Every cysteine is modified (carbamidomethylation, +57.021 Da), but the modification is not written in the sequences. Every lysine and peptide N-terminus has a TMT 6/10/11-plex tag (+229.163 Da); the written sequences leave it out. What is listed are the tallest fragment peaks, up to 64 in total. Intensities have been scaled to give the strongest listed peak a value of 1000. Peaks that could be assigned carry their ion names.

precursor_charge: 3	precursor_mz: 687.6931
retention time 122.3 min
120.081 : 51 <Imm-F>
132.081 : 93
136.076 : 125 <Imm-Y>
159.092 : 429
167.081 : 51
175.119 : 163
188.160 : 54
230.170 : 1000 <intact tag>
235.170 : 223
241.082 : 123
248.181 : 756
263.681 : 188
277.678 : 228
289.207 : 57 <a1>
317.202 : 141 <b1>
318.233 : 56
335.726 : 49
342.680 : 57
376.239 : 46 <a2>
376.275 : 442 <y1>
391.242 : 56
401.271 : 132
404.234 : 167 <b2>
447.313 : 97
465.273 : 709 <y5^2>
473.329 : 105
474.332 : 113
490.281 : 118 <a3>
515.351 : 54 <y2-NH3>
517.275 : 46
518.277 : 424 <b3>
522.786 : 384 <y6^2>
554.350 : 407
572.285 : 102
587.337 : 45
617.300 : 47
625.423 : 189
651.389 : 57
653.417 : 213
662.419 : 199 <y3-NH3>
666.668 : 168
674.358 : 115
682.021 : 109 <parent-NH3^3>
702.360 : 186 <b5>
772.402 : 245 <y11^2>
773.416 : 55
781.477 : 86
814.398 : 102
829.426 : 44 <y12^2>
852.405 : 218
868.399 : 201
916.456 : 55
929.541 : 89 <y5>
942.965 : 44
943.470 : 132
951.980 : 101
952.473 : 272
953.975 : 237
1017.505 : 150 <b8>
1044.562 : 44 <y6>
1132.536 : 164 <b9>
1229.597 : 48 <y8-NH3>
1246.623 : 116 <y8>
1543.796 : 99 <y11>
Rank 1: SSNPSISDDSYFRK
Posterior probability: 99%
Other contenders: none
Molecular formula: C84[13C]8H143N21[15N]2O30 | Calculated mass: 2060.0580 Da | Precursor error: -0.3 ppm | Bond coverage: 8 of 13 | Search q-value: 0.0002 | From protein: SURP and G-patch domain-containing protein 2 (SUGP2, Q8IX01)

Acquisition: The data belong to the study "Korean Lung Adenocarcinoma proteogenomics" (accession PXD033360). Sample organism: Homo sapiens. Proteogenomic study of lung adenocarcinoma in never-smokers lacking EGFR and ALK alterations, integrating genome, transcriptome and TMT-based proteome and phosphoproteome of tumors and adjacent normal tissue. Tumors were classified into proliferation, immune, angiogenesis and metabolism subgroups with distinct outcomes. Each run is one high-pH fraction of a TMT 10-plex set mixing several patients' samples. Enzyme: trypsin. Instrument used: Q Exactive. Fragmentation used: HCD.